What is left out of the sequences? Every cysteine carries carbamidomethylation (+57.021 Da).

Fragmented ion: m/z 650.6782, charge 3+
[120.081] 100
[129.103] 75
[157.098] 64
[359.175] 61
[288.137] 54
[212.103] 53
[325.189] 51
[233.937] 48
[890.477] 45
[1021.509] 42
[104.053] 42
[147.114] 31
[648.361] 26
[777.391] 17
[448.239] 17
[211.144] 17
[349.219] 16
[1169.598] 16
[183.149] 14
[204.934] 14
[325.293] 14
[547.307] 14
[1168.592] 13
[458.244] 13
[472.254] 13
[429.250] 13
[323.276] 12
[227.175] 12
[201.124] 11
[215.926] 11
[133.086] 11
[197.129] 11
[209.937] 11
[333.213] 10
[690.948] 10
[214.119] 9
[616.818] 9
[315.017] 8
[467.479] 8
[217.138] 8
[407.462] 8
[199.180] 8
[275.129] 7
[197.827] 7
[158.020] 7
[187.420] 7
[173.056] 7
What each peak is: imm(F) 120.081, a(1) 129.103, b(1) 157.098, b(3) 359.175, b(2) 288.137, internal PN 212.103, internal PNL 325.189, y(8) 890.477, y(9) 1021.509, imm(M) 104.053, y(1) 147.114, y(6) 648.361, y(7) 777.391, y(4) 448.239, y(10) isotope 1169.598, y(5) 547.307, y(10) 1168.592, b(4) 458.244, internal PNLF 472.254, internal TV 201.124, internal VP 197.129, y(3) 333.213
Leading candidate: (carb)-LMAVPNLFMLETVDSVK
P(correct): 0.99
Molecular formula: C87H144N20O26S2; Theoretical neutral mass: 1949.0002 Da; Intensity explained: 73%; Species: Homo sapiens; Residues the ladder does not order: P5-L7, S15-V16

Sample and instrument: organism=Homo sapiens. Sample conditions: material: cell line; strain: TOV112D. The peptides come from proteins digested with trypsin. Fragmentation type: HCD.